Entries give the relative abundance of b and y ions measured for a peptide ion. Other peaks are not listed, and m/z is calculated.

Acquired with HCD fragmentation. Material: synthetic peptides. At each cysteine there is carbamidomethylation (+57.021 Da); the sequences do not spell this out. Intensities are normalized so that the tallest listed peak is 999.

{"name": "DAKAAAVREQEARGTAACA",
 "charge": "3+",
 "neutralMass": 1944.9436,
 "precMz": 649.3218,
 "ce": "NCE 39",
 "mz": [816.3995, 780.8810, 745.3624, 250.0856, 880.4470, 386.2034, 777.3672, 187.0713, 709.8439, 1163.5110, 906.4098, 813.4213, 1034.4684, 321.1227, 457.2405, 620.8177, 660.3097, 315.1663, 848.9399, 727.3790],
 "intensity": [999, 655, 245, 194, 165, 98, 96, 59, 59, 43, 39, 38, 35, 28, 27, 26, 22, 21, 19, 13],
 "ion": ["y16^2+", "y15^2+", "y14^2+", "y2", "y17^2+", "b4", "y8", "b2", "y13^2+", "y11", "y9", "b16^2+", "y10", "y3", "b5", "b12^2+", "y12^2+", "b3", "b17^2+", "b14^2+"]}

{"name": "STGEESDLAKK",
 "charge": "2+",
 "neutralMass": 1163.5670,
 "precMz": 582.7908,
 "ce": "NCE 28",
 "mz": [976.4946, 488.7509, 189.0870, 790.4305, 539.2748, 661.3879, 147.1128, 919.4731, 459.3289, 275.2078, 375.1510],
 "intensity": [999, 750, 447, 416, 381, 240, 233, 144, 110, 100, 89],
 "ion": ["y9", "y9^2+", "b2", "y7", "y10^2+", "y6", "y1", "y8", "y4", "y2", "b4"]}

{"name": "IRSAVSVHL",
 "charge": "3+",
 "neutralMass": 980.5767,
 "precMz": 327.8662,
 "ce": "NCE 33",
 "mz": [269.1608, 428.2616, 357.2189, 357.2245, 455.2613, 270.1924, 368.2292, 554.3297, 527.3300, 179.1159, 132.1019],
 "intensity": [999, 915, 512, 512, 259, 225, 84, 41, 35, 28, 26],
 "ion": ["y2", "b4", "b7^2+", "b3", "y4", "b2", "y3", "y5", "b5", "b3^2+", "y1"]}

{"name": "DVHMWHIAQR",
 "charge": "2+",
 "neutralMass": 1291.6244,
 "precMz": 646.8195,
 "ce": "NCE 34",
 "mz": [352.1616, 175.1190, 810.4370, 539.7718, 941.4774, 624.3576, 487.2987, 374.2146, 483.2020, 669.2814, 303.1775, 806.3403, 471.2423, 312.6824, 335.1443],
 "intensity": [999, 986, 931, 711, 688, 605, 246, 230, 184, 88, 84, 60, 57, 41, 35],
 "ion": ["b3", "y1", "y6", "y8^2+", "y7", "y5", "y4", "y3", "b4", "b5", "y2", "b6", "y7^2+", "y5^2+", "b5^2+"]}